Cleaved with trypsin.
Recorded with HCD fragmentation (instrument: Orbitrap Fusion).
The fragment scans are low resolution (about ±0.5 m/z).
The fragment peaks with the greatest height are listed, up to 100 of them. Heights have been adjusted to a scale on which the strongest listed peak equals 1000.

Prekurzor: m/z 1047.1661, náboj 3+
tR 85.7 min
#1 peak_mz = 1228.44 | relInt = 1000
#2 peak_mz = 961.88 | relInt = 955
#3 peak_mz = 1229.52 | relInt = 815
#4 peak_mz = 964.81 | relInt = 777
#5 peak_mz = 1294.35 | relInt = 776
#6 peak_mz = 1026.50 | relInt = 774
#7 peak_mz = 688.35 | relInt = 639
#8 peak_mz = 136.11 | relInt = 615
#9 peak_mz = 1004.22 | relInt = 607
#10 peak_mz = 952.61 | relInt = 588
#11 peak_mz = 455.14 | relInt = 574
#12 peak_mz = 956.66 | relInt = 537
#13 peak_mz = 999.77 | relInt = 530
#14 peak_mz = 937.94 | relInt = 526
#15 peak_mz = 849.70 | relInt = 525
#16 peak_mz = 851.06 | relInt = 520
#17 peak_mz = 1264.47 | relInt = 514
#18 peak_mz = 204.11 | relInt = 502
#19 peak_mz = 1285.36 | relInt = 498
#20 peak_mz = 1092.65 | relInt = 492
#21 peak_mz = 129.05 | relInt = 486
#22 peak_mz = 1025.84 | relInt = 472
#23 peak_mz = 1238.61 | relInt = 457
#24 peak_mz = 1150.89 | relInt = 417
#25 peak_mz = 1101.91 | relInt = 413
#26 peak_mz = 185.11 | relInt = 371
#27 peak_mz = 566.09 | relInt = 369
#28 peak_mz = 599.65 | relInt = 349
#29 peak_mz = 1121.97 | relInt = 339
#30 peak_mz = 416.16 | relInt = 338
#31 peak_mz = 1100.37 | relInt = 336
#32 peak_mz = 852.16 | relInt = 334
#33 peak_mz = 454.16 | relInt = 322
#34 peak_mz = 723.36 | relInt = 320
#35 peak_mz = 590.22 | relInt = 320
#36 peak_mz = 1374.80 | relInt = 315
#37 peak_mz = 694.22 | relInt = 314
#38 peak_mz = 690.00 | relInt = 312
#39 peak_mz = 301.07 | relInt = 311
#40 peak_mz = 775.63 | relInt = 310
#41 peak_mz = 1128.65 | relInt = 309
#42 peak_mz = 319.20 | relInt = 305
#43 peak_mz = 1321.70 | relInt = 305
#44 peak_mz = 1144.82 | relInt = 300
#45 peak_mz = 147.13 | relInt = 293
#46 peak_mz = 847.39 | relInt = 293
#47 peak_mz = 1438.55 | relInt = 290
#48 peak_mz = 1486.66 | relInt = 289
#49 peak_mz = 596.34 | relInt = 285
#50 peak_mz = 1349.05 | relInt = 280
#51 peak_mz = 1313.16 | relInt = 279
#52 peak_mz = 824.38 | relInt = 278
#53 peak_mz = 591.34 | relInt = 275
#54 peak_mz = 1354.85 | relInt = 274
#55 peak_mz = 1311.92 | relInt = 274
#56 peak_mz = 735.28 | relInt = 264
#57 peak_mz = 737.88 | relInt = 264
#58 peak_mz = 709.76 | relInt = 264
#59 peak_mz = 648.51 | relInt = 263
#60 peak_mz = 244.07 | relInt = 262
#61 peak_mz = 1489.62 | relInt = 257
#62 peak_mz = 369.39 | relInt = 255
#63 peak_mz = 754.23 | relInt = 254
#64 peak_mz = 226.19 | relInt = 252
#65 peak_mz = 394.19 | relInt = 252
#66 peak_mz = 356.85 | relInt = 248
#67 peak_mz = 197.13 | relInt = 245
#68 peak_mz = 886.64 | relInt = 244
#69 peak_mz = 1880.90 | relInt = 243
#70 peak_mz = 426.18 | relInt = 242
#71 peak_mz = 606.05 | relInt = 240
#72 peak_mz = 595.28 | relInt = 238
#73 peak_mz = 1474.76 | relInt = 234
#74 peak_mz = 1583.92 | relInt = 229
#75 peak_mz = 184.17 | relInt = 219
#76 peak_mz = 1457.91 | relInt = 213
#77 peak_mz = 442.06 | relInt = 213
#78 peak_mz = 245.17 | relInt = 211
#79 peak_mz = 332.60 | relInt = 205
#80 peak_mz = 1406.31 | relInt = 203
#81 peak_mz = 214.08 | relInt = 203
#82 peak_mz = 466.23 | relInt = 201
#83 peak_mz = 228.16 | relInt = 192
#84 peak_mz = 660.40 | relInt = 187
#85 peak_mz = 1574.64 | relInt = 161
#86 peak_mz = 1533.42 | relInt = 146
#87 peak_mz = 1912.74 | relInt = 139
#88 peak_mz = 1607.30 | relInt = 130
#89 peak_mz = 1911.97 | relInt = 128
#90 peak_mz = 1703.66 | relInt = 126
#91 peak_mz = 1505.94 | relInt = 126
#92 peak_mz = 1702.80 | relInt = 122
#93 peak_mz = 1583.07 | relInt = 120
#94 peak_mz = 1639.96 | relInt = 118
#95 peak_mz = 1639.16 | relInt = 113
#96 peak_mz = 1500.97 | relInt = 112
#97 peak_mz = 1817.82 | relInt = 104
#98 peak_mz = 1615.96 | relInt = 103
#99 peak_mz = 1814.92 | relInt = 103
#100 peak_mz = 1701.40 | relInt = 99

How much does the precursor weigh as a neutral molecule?
Computed: 3138.476 Da. Method: (m/z − 1.00728) × 3.

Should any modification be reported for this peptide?
Yes. Mods: oxidation on M8.

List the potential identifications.
RGFEVVYM(ox)TEPIDEYCVQQLKEFDGK (prob. 98%)

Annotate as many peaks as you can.
129.05 a1 or y1-H2O
136.11 imm. Y
147.13 y1
197.13 b2-NH3
204.11 y2
214.08 b2
319.20 y3
426.18 b7 2+
466.23 y4
595.28 y5
596.34 y10 2+
660.40 a6
688.35 b6
723.36 y6
851.06 y21 3+ or y14 2+
956.66 y16 2+
1092.65 y9
1144.82 y19 2+
1228.44 b10
1229.52 b10 13C
1294.35 y11
1438.55 b12
1457.91 y12
1814.92 y15
1911.97 y16

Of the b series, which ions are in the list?
b2, b6, b7, b10 and b12.

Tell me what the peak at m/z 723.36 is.
It is y6 at m/z 723.36: the last 6 residues (KEFDGK), charge 1+.

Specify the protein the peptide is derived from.
Heat shock cognate protein HSP 90-beta (hsp90ab1, Q6AZV1), residues 504 to 529 (other genes whose proteins hold it: 3).

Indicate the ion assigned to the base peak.
The annotation at m/z 1228.44 is b10, which stands for the first 10 residues (RGFEVVYMTE), charge 1+.